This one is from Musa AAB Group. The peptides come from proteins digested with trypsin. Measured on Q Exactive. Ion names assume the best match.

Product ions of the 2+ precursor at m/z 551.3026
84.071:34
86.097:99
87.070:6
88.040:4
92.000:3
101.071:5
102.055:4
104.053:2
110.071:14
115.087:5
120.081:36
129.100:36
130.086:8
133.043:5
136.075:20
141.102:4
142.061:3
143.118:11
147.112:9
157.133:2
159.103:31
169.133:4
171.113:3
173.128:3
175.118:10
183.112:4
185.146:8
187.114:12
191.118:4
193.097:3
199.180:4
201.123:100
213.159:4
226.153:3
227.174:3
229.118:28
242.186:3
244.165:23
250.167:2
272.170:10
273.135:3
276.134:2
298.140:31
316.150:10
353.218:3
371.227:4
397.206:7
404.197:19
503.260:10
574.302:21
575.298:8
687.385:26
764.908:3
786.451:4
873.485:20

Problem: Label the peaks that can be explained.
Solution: y1 +K at 147.11 | y2 +P at 244.17 | y3 +C(cam) at 404.20 | y4 +V at 503.26 | y5 +A at 574.30 | y6 +I at 687.39 | y7 +V at 786.45 | y8 +S at 873.49 | b2 +DI at 229.12 | b3 +S at 316.15 | y1-17 at 130.09 | y2-18 at 226.15 | b3-18 at 298.14 | b4-18 at 397.21 | a1 at 88.04 | a2 at 201.12 | AV-28 internal at 143.12 | AV internal at 171.11 | VI internal at 213.16 | SVIA internal at 371.23 | imm(L/I) at 86.10 | imm(C(cam)) at 133.04

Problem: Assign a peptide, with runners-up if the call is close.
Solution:
* DISVIAVC(cam)PK (near certain, 99%)

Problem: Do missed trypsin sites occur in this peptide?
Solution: No missed cleavages.

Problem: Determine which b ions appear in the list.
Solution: b2 and b3.

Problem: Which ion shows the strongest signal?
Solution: Ion a2 is the peak at m/z 201.123: the first 2 residues (DI), charge 1+, minus CO.